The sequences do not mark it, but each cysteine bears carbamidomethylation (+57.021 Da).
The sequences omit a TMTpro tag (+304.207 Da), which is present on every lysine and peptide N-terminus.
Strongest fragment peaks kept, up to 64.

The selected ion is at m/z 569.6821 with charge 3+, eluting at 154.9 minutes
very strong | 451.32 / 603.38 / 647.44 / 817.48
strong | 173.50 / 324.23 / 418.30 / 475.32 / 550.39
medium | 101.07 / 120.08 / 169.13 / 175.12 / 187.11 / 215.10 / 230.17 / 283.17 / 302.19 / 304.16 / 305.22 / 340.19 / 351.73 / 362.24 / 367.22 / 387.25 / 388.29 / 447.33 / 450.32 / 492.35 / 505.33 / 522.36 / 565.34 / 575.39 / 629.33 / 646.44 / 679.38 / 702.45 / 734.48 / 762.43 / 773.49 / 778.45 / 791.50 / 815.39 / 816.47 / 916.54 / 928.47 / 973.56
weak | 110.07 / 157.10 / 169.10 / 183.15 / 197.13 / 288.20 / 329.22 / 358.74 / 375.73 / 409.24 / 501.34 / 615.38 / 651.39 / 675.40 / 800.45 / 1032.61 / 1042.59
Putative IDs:
1. GLQVDVGSPVK, 99%
Theoretical neutral mass: 1706.0224 Da
Cleavages seen: 10 of 10
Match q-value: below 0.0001
From protein: Ubiquitin carboxyl-terminal hydrolase CYLD (Cyld, Q80TQ2)
Location: 122-132
Taxon: Mus musculus
Observed mass: 1706.024 Da
Stretches of unproven order: none
Peak annotations:
immonium Q	101.07
internal VG	157.10
internal PV-CO	169.13
internal VD-CO	187.11
internal PV	197.13
internal VD	215.10
cleaved tag	305.22
y3²⁺	324.23
y4-H2O²⁺	358.74
b1	362.24
y5-H2O²⁺	387.25
a2	447.33
y1	451.32
b2	475.32
y2	550.39
a3	575.39
b3	603.38
y3	647.44
b4	702.45
y4	734.48
y5-H2O	773.49
y5	791.50
b5-NH3	800.45
b5	817.48
b6	916.54
b7	973.56
b8-H2O	1042.59

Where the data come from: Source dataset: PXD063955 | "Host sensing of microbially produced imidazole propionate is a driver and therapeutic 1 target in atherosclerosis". Sampled organism(s): Mus musculus. The digesting enzyme was trypsin. The instrument was Orbitrap Fusion, and the fragmentation method was HCD.